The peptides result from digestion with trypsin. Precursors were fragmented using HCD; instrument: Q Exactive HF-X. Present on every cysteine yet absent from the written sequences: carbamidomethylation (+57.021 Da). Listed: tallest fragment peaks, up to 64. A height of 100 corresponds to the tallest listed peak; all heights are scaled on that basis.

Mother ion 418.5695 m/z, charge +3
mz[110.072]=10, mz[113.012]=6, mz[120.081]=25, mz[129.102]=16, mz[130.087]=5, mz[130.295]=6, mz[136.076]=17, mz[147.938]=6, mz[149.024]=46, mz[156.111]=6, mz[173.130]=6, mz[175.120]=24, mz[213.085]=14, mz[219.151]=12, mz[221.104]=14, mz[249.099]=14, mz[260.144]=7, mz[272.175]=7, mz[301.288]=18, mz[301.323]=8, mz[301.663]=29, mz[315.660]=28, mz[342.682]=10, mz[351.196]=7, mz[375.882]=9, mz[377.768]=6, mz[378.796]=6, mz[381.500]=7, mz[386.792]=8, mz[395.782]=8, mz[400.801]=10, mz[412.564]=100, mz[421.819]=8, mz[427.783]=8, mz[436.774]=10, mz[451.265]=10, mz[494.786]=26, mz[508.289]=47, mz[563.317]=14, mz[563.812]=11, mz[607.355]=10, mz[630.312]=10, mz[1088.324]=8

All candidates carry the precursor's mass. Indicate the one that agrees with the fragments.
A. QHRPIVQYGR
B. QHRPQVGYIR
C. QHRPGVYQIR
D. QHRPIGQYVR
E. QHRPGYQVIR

B fits best. Matched b and y fragment ions: 4 for A, 7 for B, 4 for C, 4 for D and 4 for E.

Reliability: 99%
Ion assignments: 110.072 (immonium H); 136.076 (immonium Y); 175.120 (y1); 249.099 (b2-NH3); 260.144 (b4++); 315.660 (b5-NH3++); 375.882 (y9+++); 412.564 (prec-H2O+++); 451.265 (y3); 494.786 (y8++); 508.289 (y4); 563.317 (y9++); 607.355 (y5); 630.312 (b5-NH3)